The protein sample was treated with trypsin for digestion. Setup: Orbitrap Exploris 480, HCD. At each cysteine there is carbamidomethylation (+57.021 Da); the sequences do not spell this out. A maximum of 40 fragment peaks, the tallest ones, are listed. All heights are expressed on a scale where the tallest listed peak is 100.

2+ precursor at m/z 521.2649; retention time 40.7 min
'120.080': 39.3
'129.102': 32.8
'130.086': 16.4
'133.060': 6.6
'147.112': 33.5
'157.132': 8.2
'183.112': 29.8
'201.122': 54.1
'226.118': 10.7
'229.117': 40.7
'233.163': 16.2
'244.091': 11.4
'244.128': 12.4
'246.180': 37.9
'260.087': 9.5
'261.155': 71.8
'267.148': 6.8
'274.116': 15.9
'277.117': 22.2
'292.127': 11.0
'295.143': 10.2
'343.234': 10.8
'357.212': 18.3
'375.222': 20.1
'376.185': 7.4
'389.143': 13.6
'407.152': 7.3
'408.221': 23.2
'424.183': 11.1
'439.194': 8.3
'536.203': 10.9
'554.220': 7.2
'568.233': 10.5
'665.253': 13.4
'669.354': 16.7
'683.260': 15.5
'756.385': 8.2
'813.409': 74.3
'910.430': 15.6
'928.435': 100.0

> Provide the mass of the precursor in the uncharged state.
The value is 1040.515 Da, the product of (m/z − 1.00728) and 2.

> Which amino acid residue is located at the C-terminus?
It is lysine (K).

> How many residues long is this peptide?
Its length is 9 residues.

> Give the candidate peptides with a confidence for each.
  IDGSFFEVK - 99%

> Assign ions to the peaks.
y1 (147.112), y2 (246.180), y3 (375.222), y5 (669.354), y6 (756.385), y7 (813.409), y8 (928.435), b2 (229.117), y1-H2O (129.102), y1-NH3 (130.086), y3-H2O (357.212), y8-H2O (910.430), a2 (201.122), internal DGS (260.087), internal FF-CO (267.148), internal GSF-H2O (274.116), internal FE (277.117), internal GSF (292.127), internal FF (295.143), internal FEV (376.185), internal DGSF (407.152), internal FFE (424.183), internal GSFF (439.194), immonium F (120.080)

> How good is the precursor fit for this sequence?
The error is -2.5 ppm, given a calculated m/z of 521.2662.

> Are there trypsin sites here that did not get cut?
No.

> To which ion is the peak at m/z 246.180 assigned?
At m/z 246.180: y2, corresponding to the last 2 residues (VK), charge 1+.

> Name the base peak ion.
At m/z 928.435: y8, corresponding to the last 8 residues (DGSFFEVK), charge 1+.